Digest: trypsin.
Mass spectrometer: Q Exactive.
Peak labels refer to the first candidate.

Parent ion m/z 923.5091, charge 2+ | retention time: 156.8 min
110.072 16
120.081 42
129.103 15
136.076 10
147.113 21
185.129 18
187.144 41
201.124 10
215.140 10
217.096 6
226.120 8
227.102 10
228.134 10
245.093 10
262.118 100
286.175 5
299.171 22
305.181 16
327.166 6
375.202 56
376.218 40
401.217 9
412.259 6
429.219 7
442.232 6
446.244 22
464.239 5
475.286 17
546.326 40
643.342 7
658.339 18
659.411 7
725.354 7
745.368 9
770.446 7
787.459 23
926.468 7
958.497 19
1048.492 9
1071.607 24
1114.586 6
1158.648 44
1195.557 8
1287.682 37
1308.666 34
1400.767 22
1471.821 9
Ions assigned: 262.12 b2; 375.20 b3; 1158.65 y12; 120.08 immonium F; 546.33 y6; 376.22 y4; 1287.68 y13; 1071.61 y11; 787.46 y8; 1400.77 y14; 299.17 internal-NLA; 446.24 b4; 147.11 y1; 185.13 internal-LA; 475.29 y5; 305.18 y3; 129.10 y1-H2O; 228.13 internal-NL; 245.09 b2-NH3; 201.12 y2-NH3; 1471.82 y15; 659.41 y7; 429.22 b4-NH3; 770.45 y8-NH3
ID: FNLALESGNIQIAVASAK (99%)
Molecular formula: C82H136N22O26; Calculated monoisotopic mass: 1844.9996 Da; Intensity explained: 70%; Observed mass: 1845.004 Da